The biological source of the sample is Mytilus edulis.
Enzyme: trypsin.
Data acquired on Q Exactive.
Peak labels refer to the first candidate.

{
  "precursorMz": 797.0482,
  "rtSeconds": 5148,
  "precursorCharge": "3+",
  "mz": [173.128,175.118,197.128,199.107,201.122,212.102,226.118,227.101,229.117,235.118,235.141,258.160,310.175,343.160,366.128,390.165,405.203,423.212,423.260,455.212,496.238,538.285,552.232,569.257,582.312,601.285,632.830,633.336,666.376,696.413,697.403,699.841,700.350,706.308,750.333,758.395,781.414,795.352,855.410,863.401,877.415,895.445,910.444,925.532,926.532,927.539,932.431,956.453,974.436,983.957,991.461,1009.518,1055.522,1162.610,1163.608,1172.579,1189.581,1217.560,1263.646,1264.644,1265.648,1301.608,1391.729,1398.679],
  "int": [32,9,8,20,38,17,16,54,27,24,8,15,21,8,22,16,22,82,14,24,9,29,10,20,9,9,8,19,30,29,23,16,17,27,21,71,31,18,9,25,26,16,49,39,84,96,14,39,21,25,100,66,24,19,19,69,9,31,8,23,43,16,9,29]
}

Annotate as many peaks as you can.
y2 +YK at 310.175, y3 +L at 423.260, y4 +D at 538.285, y5 +K at 666.376, y6 +D at 781.414, y7 +E at 910.444, y8 +V at 1009.518, y9 +Y at 1172.579, y10 +E at 1301.608, y11 +P at 1398.679, y11^2 at 699.841, b3 +WVH at 423.212, b7 at 877.415, b8 +N at 991.461, b8^2 at 496.238, b10 +PE at 1217.560, b16^2 at 983.957, b3-H2O at 405.203, b8-NH3 at 974.436, a2 at 258.160, IDN internal at 343.160, PEY internal at 390.165, PEID internal at 455.212, PEIDN internal at 569.257

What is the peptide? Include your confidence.
WVHPEIDNPEYVEDKDLYK, secure, 99%